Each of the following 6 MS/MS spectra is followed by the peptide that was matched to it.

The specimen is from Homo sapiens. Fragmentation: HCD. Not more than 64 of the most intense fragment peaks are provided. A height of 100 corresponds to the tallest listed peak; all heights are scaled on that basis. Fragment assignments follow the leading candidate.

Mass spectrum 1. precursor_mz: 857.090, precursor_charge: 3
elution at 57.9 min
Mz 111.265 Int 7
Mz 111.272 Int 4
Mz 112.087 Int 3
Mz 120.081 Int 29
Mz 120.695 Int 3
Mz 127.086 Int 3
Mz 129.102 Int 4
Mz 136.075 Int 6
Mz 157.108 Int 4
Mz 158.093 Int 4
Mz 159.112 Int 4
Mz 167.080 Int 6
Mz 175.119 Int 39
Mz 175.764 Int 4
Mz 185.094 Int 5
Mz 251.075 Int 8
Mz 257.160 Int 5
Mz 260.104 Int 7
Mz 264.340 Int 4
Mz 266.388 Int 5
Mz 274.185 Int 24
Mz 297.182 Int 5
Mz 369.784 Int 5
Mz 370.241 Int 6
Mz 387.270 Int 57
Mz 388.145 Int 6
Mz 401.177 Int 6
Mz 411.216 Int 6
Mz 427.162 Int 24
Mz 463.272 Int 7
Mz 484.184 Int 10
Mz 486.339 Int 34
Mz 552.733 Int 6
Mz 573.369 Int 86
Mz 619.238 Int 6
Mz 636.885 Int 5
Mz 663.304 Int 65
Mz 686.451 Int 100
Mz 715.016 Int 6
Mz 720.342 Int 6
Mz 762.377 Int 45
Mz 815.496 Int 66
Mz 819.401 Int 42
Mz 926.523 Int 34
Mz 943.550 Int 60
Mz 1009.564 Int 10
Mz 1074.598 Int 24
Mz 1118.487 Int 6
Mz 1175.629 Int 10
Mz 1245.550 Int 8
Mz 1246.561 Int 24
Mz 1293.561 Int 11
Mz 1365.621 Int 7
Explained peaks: imm. R-NH3 (112.087); imm. F (120.081); imm. Y (136.075); y1-H2O (157.108); y1-NH3 (158.093); y1 (175.119); y2-NH3 (257.160); internal MQ (260.104); y2 (274.185); y3-NH3 (370.241); y3 (387.270); internal RED (401.177); y8-H2O++ (463.272); y4 (486.339); y5 (573.369); y6 (686.451); y7 (815.496); y8-NH3 (926.523); y8 (943.550); y9 (1074.598); y10 (1175.629)
Candidates:
* [Acetyl]-YREDVGPC[Carbamidomethyl]LDFTMQELSVLVR (prob. 0.90)
Modified residues: acetylation on the N-terminus and carbamidomethylation on C8 | Matched intensity: 63% | Cleavages seen: 10 of 20 | From protein: Guanine nucleotide exchange factor for Rab-3A (RAB3IL1, Q8TBN0)

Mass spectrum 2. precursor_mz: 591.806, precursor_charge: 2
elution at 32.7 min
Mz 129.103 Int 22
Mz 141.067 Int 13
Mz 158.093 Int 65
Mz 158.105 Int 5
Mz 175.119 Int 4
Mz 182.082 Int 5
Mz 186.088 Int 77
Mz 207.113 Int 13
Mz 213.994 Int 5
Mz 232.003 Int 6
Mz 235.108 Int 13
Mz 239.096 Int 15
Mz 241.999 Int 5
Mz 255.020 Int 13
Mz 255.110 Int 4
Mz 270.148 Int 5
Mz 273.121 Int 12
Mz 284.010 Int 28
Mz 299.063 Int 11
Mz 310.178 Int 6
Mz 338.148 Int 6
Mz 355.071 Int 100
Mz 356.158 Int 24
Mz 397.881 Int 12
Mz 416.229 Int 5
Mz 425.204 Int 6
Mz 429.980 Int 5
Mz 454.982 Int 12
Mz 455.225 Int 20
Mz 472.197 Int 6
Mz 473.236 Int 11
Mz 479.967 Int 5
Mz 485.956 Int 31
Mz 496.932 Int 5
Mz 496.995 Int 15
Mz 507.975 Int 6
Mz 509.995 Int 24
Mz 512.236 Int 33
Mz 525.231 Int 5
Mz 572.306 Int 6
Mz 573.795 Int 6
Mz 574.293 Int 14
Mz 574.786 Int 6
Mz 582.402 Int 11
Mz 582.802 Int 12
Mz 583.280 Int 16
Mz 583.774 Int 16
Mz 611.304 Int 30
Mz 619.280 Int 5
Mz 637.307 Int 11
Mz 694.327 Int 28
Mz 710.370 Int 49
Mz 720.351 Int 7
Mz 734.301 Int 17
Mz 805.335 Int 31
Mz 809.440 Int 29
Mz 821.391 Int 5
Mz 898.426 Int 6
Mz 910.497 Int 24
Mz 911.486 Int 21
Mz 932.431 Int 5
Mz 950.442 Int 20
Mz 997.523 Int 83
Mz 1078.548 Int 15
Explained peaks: a2 (158.093); y1 (182.082); b2 (186.088); b3-H2O (255.110); b3 (273.121); y2 (310.178); b4-H2O (356.158); y3 (425.204); b5-H2O (455.225); b5 (473.236); y4 (512.236); b6 (572.306); parent-H2O++ (582.802); y5 (611.304); y6 (710.370); y7 (809.440); y8 (910.497); y9 (997.523)
Candidates:
* NASTVVVSDKY (prob. 0.99)
Modified residues: none | Matched intensity: 44% | Cleavages seen: 9 of 10 | From protein: Serine/threonine-protein phosphatase 1 regulatory subunit 10 (PPP1R10, Q96QC0)

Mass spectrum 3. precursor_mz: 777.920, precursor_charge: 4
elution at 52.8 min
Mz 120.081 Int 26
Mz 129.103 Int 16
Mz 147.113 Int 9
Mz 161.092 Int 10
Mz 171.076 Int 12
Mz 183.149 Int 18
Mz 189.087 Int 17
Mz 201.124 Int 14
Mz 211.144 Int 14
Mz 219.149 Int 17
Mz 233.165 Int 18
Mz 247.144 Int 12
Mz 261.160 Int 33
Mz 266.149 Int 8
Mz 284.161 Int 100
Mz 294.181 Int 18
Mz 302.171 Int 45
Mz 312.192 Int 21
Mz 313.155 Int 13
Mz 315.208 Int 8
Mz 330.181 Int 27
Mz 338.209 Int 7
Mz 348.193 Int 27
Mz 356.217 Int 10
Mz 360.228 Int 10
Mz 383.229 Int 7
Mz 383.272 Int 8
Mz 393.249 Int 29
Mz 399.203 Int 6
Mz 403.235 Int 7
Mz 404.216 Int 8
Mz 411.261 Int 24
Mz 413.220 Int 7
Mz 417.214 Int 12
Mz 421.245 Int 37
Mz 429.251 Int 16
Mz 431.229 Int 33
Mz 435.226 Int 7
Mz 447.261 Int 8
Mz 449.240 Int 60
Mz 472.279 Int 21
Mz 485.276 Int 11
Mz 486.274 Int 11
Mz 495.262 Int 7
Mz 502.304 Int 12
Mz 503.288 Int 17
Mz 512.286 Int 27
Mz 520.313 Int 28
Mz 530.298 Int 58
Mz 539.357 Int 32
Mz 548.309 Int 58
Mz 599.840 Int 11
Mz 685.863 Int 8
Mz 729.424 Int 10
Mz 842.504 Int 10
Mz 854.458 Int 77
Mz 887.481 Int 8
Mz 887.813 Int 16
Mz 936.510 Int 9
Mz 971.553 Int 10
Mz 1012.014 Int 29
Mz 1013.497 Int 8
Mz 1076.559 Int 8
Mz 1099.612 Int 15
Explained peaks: imm. F (120.081); y1-H2O (129.103); y1 (147.113); a2 (161.092); b2-H2O (171.076); internal PL-CO (183.149); b2 (189.087); internal SL (201.124); internal PL (211.144); internal FV-CO (219.149); internal LF-CO (233.165); internal FV (247.144); internal LF (261.160); b3-H2O (284.161); internal PLT-H2O (294.181); b3 (302.171); internal PLT (312.192); internal SLF-H2O (330.181); internal SLF (348.193); internal LFV (360.228); internal VPLT (411.261); a4 (421.245); b4-H2O (431.229); internal SLFV (447.261); b4 (449.240); y4 (472.279); a5 (520.313); b5-H2O (530.298); internal PLTVK (539.357); b5 (548.309); y11++ (599.840); y13++ (685.863); y6 (729.424); y7 (842.504); y25+++ (854.458); y26+++ (887.481); y26+++ 13C (887.813); y27+++ (936.510); y8 (971.553); y20++ (1012.014); y10 (1099.612)
Candidates:
* TSLFVPLTVKPQGPSADGDVGAELTRPLDK (prob. 0.90)
Modified residues: none | Matched intensity: 80% | Cleavages seen: 13 of 29 | From protein: ATP-dependent RNA helicase SUPV3L1, mitochondrial (SUPV3L1, Q8IYB8)

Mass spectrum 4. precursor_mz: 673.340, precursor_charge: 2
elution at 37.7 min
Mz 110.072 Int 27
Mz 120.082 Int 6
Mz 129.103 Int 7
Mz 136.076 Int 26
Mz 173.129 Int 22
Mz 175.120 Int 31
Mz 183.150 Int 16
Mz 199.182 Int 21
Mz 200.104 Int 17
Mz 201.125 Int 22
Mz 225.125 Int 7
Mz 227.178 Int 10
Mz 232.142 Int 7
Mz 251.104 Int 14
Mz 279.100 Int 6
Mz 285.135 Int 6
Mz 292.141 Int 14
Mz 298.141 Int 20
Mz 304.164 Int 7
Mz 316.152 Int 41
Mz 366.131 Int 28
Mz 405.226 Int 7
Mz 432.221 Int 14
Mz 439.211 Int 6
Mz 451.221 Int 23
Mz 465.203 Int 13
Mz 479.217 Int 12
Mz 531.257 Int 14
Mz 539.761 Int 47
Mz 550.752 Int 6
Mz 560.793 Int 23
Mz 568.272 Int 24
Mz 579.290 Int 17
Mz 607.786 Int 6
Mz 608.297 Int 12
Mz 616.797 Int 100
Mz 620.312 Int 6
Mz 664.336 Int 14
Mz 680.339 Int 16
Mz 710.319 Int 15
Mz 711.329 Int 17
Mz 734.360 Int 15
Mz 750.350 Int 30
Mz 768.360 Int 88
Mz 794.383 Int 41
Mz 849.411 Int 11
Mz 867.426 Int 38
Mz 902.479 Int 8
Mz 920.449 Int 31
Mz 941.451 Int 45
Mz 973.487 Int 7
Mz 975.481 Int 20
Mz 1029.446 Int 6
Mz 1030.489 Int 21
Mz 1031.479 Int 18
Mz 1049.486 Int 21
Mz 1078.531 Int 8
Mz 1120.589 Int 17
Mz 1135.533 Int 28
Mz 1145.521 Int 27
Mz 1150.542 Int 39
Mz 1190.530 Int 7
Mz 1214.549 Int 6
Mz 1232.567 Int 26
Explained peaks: imm. H (110.072); imm. F (120.082); y1 (175.120); a2 (183.150); internal PGH (292.141); y2 (304.164); b4 (405.226); y4 (432.221); internal PGHF (439.211); y9++ (539.761); y10++ (568.272); y5 (579.290); y11-H2O++ (607.786); y11++ (616.797); parent-H2O++ (664.336); y6 (680.339); y7 (794.383); y8 (941.451); y10 (1135.533)
Candidates:
* LPGHFNTFGAER (prob. 0.99)
Modified residues: none | Matched intensity: 36% | Cleavages seen: 10 of 11 | From protein: Acyl-coenzyme A thioesterase MBLAC2 (MBLAC2, Q68D91)

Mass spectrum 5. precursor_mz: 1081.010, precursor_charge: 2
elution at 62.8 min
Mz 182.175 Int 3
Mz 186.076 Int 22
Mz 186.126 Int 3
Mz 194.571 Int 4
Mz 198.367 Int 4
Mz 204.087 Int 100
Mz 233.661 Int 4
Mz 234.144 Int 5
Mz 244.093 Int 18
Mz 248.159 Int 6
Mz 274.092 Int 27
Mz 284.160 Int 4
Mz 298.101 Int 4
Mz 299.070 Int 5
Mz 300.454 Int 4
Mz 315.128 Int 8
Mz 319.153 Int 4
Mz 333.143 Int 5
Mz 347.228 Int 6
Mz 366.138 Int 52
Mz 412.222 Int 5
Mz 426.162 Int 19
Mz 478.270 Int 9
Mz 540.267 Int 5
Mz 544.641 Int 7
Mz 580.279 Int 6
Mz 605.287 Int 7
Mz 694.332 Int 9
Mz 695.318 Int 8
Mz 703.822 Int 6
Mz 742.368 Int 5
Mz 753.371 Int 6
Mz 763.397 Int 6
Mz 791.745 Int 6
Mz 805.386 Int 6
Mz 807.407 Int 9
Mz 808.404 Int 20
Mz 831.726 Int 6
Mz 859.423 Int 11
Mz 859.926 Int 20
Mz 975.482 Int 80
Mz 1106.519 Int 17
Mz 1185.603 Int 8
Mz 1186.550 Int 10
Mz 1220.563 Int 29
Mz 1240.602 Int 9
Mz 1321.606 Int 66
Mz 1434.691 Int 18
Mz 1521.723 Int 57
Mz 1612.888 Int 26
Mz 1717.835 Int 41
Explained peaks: internal DQ (244.093); y2 (248.159); internal PVS (284.160); b3-H2O (298.101); internal ADQ (315.128); y3 (347.228); b4-H2O (426.162); y4 (478.270); y7 (763.397); y16++ (859.423); y16++ 13C (859.926); y9 (975.482); y10 (1106.519); b11 (1186.550); y11 (1220.563); y12 (1321.606); y13 (1434.691); y14 (1521.723); y16 (1717.835)
Candidates:
* EADQPVSLTNMPDEGVMVTK (prob. 0.99)
Modified residues: none | Matched intensity: 52% | Cleavages seen: 11 of 19 | From protein: Interleukin-1 receptor antagonist protein (IL1RN, P18510)

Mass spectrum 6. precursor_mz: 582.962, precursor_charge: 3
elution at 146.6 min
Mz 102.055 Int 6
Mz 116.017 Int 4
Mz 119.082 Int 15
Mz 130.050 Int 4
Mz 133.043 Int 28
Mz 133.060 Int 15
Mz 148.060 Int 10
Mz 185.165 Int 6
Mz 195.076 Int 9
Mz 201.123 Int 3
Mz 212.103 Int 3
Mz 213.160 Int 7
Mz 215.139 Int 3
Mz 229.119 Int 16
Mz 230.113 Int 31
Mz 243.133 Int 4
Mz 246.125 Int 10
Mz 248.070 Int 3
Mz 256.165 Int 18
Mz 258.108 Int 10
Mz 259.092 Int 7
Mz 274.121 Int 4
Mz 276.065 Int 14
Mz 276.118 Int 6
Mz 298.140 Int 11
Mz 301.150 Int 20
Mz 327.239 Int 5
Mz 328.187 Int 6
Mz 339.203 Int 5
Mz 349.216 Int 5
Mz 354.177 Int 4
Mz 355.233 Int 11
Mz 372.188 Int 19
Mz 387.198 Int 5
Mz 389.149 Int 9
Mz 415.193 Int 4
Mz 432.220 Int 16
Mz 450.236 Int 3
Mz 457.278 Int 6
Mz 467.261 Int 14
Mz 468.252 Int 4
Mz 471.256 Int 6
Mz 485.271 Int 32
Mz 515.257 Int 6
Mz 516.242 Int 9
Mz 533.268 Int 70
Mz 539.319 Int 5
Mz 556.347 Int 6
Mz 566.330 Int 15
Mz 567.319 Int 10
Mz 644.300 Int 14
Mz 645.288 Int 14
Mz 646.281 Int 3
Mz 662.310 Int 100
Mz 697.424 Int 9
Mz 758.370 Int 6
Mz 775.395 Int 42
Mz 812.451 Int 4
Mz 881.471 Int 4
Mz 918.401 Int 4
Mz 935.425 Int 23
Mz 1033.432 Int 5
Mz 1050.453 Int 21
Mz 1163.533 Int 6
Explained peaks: imm. E (102.055); y1-H2O (130.050); imm. C(cam) (133.043); y1 (148.060); internal LV-CO (185.165); internal LD-CO (201.123); b2-H2O (212.103); internal LV (213.160); internal LE-CO (215.139); internal LD (229.119); b2 (230.113); internal LE (243.133); internal C[Carbamidomethyl]L-CO (246.125); internal DC[Carbamidomethyl]-CO (248.070); internal AAL (256.165); y2-H2O (258.108); y2-NH3 (259.092); internal C[Carbamidomethyl]L (274.121); internal DC[Carbamidomethyl] (276.065); y2 (276.118); b3 (301.150); internal VLD (328.187); b4-H2O (354.177); internal AALV (355.233); b4 (372.188); internal ETR (387.198); internal LDC[Carbamidomethyl] (389.149); y3-NH3 (415.193); y3 (432.220); a5 (457.278); b5-H2O (467.261); b5 (485.271); y4-H2O (515.257); y4-NH3 (516.242); y4 (533.268); b6-H2O (566.330); b6-NH3 (567.319); y5-H2O (644.300); y5-NH3 (645.288); y5 (662.310); b7 (697.424); y6-NH3 (758.370); y6 (775.395); b8 (812.451); y7-NH3 (918.401); y7 (935.425); y8-NH3 (1033.432); y8 (1050.453); y9 (1163.533)
Candidates:
* TQAALVLDC[Carbamidomethyl]LETRQE (prob. 0.99)
Modified residues: carbamidomethylation on C9 | Matched intensity: 87% | Cleavages seen: 13 of 14 | From protein: Formimidoyltransferase-cyclodeaminase (FTCD, O95954)